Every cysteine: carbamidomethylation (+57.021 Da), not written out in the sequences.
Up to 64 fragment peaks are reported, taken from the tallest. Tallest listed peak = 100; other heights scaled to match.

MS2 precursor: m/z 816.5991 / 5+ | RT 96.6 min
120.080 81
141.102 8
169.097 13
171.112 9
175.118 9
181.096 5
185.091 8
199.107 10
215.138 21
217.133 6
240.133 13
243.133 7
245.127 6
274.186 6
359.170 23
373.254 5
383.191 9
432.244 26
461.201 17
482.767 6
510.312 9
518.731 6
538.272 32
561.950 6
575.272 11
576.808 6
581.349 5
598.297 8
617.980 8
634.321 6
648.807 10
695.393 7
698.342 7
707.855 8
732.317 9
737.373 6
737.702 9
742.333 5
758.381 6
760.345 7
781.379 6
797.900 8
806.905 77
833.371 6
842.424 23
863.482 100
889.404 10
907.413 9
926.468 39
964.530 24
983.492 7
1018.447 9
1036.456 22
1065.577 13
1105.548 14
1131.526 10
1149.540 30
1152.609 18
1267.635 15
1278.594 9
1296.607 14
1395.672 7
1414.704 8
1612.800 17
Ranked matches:
1. EIGTSSGQFELFVTTANSPFNPAAPTFDSTTPANAHVVR: 99%
Mods: none | Theoretical neutral mass: 4077.9708 Da | Precursor error: -2.9 ppm | Explained intensity: 94% | Bond coverage: 25 of 38 | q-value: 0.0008 | Source protein: Uncharacterized protein (NVIE_016740, A0A060HS03) | Residues: 102-140 | Organism: Nitrososphaera viennensis | Stretches of unproven order: E1-I2, G3-Q8, T14-S18, P19-F20, P22-A23, P32-A33
Annotation:
863.482	y8
120.080	immonium F
806.905	y15^2+
926.468	y18^2+
538.272	y15^3+
1149.540	b11
432.244	y8^2+
964.530	y9
842.424	y16^2+
359.170	int. PFN
1036.456	b10
215.138	a2
1152.609	y11
461.201	int. PTFD
1612.800	y15
1267.635	y12
1296.607	b12
1105.548	y21^2+
169.097	int. PA
240.133	int. PAA
1065.577	y10
1131.526	b11-H2O
889.404	b9-H2O
199.107	int. PT
907.413	b9
383.191	b4-H2O
737.702	y21^3+ 13C
510.312	y4
1278.594	b12-H2O
175.118	y1
171.112	int. IG
1018.447	b10-H2O
141.102	int. PA-CO
617.980	y18^3+
797.900	y15-H2O^2+
185.091	int. SP
1414.704	y13
598.297	int. PFNPAA
707.855	y13^2+
695.393	y6
243.133	b2
1395.672	b13
983.492	y19^2+
760.345	b8
758.381	y14^2+
217.133	int. PF-CO
482.767	y9^2+
737.373	y21^3+
274.186	y2
576.808	y11^2+
245.127	int. PF
634.321	y12^2+
561.950	y16^3+
581.349	y5
742.333	b8-H2O
181.096	int. PT-H2O
373.254	y3

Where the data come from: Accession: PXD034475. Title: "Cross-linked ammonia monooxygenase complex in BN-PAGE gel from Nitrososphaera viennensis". The sample analysed here came from Nitrososphaera viennensis EN76. The sample: strain: EN76; material: membrane protein complex (ammonia monooxygenase band); treatment: DSSO cross-linking; medium: freshwater medium with ammonium chloride and pyruvate, continuous culture; extract: DDM membrane extract, BN-PAGE band 7. Proteolysis: trypsin. How were the spectra acquired? On Q Exactive HF, using HCD.